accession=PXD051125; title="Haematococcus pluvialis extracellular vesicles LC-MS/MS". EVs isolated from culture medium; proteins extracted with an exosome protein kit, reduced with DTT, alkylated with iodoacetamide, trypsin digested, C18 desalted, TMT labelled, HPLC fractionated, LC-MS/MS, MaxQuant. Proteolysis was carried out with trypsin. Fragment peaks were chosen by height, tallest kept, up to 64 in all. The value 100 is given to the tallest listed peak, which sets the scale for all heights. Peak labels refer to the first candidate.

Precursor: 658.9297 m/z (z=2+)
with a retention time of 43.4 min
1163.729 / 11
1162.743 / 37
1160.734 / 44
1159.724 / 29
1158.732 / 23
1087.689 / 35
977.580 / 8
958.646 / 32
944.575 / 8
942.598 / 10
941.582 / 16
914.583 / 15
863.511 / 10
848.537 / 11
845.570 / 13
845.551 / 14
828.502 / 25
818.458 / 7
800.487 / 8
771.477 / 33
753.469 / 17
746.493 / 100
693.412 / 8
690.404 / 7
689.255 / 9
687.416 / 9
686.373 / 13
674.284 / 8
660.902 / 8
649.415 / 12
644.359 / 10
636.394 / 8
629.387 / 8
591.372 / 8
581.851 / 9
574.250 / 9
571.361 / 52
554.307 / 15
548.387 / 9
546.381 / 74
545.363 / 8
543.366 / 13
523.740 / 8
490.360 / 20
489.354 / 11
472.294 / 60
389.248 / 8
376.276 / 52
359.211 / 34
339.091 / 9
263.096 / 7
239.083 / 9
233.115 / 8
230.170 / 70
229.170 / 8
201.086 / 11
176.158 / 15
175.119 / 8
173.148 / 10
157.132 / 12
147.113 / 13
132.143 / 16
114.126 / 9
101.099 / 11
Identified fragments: 376.276 y1, 489.354 y2, 546.381 y3, 746.493 y5, 845.570 y6, 958.646 y7, 359.211 b1, 472.294 b2, 571.361 b3, 771.477 b5, 828.502 b6, 941.582 b7, 753.469 b5-H2O, 543.366 a3, 230.170 intact tag
Best match: (tmt)-ELVSLGIK(tmt) (prob. 99%)
Modified residues: a TMT 6/10/11-plex tag on the N-terminus and a TMT 6/10/11-plex tag on K8
Molecular formula: C55[13C]8H111N11[15N]2O16
Monoisotopic mass: 1315.8481 Da
Mass error: -2.5 ppm
Matched intensity: 50%
Protein: F-ATPase gamma subunit (HaLaN_09492, A0A699YWJ4)